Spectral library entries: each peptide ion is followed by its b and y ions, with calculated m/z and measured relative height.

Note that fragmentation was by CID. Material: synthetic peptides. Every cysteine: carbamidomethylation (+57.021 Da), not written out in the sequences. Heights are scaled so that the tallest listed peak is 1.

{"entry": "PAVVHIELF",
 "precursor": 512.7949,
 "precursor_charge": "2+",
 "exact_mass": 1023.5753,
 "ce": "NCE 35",
 "mz": [166.086, 169.097, 268.166, 279.170, 367.234, 373.713, 408.213, 428.750, 430.255, 464.269, 504.293, 521.297, 617.377, 658.356, 746.420, 757.424, 856.493, 859.504],
 "ab": [0.42, 0.03, 0.08, 0.38, 0.05, 0.10, 0.04, 0.03, 1.00, 0.03, 0.45, 0.02, 0.17, 0.09, 0.61, 0.10, 0.14, 0.97],
 "annotation": ["y1", "b2", "b3", "y2", "b4", "b7++", "y3", "y7++", "b8++", "y8++", "b5", "y4", "b6", "y5", "b7", "y6", "y7", "b8"]}

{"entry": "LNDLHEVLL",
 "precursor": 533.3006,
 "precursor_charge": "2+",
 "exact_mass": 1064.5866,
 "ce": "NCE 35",
 "mz": [228.134, 245.186, 343.161, 411.211, 456.245, 467.753, 473.297, 476.759, 593.304, 610.356, 722.347, 723.440, 821.415, 838.467, 934.499, 952.510],
 "ab": [0.09, 0.39, 0.03, 0.17, 0.02, 0.80, 0.03, 0.18, 0.06, 0.05, 0.05, 0.04, 1.00, 0.12, 0.96, 0.04],
 "annotation": ["b2", "y2", "b3", "b7++", "b4", "b8++", "y4", "y8++", "b5", "y5", "b6", "y6", "b7", "y7", "b8", "y8"]}

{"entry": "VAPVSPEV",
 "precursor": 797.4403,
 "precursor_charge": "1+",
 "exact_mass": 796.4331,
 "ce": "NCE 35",
 "mz": [344.182, 431.214, 454.266, 551.319, 627.335, 680.361, 698.372],
 "ab": [0.20, 0.12, 0.12, 0.01, 1.00, 0.07, 0.01],
 "annotation": ["y3", "y4", "b5", "b6", "y6", "b7", "y7"]}

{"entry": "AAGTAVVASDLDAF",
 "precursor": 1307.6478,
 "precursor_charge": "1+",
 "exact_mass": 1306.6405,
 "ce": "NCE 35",
 "mz": [471.256, 570.325, 641.362, 667.293, 728.394, 738.330, 837.399, 843.421, 936.467, 956.505, 1071.532, 1142.569],
 "ab": [0.08, 0.38, 0.50, 0.08, 0.19, 0.27, 0.62, 0.73, 0.19, 0.65, 0.96, 1.00],
 "annotation": ["b6", "b7", "b8", "y6", "b9", "y7", "y8", "b10", "y9", "b11", "b12", "b13"]}

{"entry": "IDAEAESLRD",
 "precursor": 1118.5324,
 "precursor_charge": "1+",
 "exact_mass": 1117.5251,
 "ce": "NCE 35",
 "mz": [490.262, 690.342, 890.421, 985.495, 1005.448],
 "ab": [0.07, 0.17, 1.00, 0.14, 0.01],
 "annotation": ["y4", "y6", "y8", "b9", "y9"]}

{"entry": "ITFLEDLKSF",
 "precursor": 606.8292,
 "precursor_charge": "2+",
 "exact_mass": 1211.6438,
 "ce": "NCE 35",
 "mz": [215.139, 253.118, 362.207, 381.213, 426.229, 475.292, 494.297, 499.763, 524.290, 550.287, 719.361, 738.367, 832.445, 851.451, 960.540, 998.519, 1047.572, 1099.567],
 "ab": [0.26, 0.61, 0.19, 0.40, 0.03, 0.26, 0.20, 0.46, 0.15, 0.08, 0.20, 0.80, 0.57, 0.40, 0.69, 1.00, 0.42, 0.12],
 "annotation": ["b2", "y2", "b3", "y3", "y7++", "b4", "y4", "y8++", "b9++", "y9++", "b6", "y6", "b7", "y7", "b8", "y8", "b9", "y9"]}

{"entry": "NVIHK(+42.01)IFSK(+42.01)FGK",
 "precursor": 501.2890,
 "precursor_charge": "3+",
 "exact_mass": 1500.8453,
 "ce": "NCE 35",
 "mz": [204.134, 214.119, 304.674, 317.687, 327.203, 351.203, 374.229, 378.208, 434.750, 447.763, 491.279, 521.308, 576.332, 588.332, 608.340, 634.367, 644.874, 649.866, 678.377, 694.408, 747.451, 755.409, 894.520],
 "ab": [0.02, 0.18, 0.04, 0.01, 0.01, 0.12, 0.20, 0.14, 0.02, 0.14, 0.05, 0.05, 0.05, 0.03, 0.26, 0.02, 1.00, 0.06, 0.04, 0.03, 0.13, 0.41, 0.02],
 "annotation": ["y2", "b2", "y5++", "b5++", "b3", "y3", "b6++", "y6++", "y7++", "b7++", "b8++", "y4", "b9++", "y9++", "y5", "b5", "y10++", "b10++", "b11++", "y11++", "b6", "y6", "b7"]}

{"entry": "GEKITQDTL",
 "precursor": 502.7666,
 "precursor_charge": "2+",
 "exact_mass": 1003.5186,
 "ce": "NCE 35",
 "mz": [187.071, 233.150, 315.166, 348.177, 386.695, 409.735, 428.250, 437.219, 476.235, 529.298, 577.283, 657.357, 690.367, 772.384, 818.462, 873.431],
 "ab": [0.07, 0.15, 0.13, 0.25, 0.02, 0.06, 0.78, 1.00, 0.46, 0.39, 0.35, 0.65, 0.30, 0.28, 0.18, 0.54],
 "annotation": ["b2", "y2", "b3", "y3", "b7++", "y7++", "b4", "b8++", "y4", "b5", "y5", "b6", "y6", "b7", "y7", "b8"]}